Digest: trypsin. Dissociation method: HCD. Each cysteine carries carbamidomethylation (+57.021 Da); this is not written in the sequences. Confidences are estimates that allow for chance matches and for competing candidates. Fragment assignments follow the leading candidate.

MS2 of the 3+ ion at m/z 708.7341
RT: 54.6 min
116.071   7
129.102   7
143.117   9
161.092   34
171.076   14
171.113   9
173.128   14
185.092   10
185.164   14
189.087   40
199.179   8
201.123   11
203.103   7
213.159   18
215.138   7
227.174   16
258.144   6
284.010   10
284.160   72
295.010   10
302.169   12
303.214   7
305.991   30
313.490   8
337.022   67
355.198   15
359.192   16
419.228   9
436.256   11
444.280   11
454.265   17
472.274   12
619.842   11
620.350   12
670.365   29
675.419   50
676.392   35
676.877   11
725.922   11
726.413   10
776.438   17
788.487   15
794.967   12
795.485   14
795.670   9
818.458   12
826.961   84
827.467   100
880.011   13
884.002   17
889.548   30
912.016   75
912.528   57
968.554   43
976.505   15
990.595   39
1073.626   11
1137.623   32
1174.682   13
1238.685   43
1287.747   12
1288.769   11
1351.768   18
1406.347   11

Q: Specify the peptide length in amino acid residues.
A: Residue count: 20.

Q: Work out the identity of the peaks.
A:
303.214  y2
675.419  y6
788.487  y7
889.548  y8
990.595  y9
1137.623  y10
1238.685  y11
619.842  y11^2+
1351.768  y12
676.392  y12^2+
725.922  y13^2+
776.438  y14^2+
826.961  y15^2+
912.016  y17^2+
968.554  y18^2+
189.087  b2
302.169  b3
359.192  b4
472.274  b5
129.102  y1-18
1073.626  y10-64
1174.682  y11-64
794.967  y15-64^2+
818.458  y15-17^2+
171.076  b2-18
284.160  b3-18
454.265  b5-18
161.092  a2
444.280  a5
143.117  internal LG-28
171.113  internal LG
173.128  internal SL-28
185.092  internal TT-18
185.164  internal VL-28
201.123  internal SL
203.103  internal TT
213.159  internal VL
215.138  internal IT
258.144  internal SLG
827.467  y15^2+ M+1

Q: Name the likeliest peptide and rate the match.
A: TSLGITTVLTM[Oxidation]TTLSTIARK (secure, 99%)

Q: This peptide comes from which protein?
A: Gamma-aminobutyric acid receptor subunit gamma-1 (GABRG1, Q8N1C3), residues 303 to 322 (shared; other genes: 1).